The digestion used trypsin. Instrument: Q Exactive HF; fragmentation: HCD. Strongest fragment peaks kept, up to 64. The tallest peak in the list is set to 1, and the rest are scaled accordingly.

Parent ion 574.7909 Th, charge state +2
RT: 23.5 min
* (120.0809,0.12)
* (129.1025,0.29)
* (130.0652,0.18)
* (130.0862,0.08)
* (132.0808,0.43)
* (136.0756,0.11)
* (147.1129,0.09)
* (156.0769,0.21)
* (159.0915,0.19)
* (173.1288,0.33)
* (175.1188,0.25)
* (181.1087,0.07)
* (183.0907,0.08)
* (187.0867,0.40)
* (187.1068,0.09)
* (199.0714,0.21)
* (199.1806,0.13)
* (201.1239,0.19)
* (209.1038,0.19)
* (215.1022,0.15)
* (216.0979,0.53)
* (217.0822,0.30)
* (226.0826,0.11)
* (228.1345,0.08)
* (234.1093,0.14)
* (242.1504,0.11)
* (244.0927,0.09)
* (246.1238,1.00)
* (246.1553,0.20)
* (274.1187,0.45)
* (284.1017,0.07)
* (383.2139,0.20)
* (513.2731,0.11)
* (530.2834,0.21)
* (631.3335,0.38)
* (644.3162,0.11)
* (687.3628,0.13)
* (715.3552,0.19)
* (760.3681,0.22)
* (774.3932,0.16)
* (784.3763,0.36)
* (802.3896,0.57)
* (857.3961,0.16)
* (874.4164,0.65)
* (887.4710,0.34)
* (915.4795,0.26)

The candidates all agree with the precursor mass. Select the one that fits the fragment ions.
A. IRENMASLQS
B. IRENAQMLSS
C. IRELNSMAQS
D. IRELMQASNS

It is A, IRENMASLQS.

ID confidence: very strong
Ions assigned:
- y2, 234.1093
- b4, 513.2731
- b5, 644.3162
- b6, 715.3552
- b7, 802.3896
- b8, 915.4795
- y2-18, 216.0979
- y2-17, 217.0822
- b7-18, 784.3763
- a6, 687.3628
- a7, 774.3932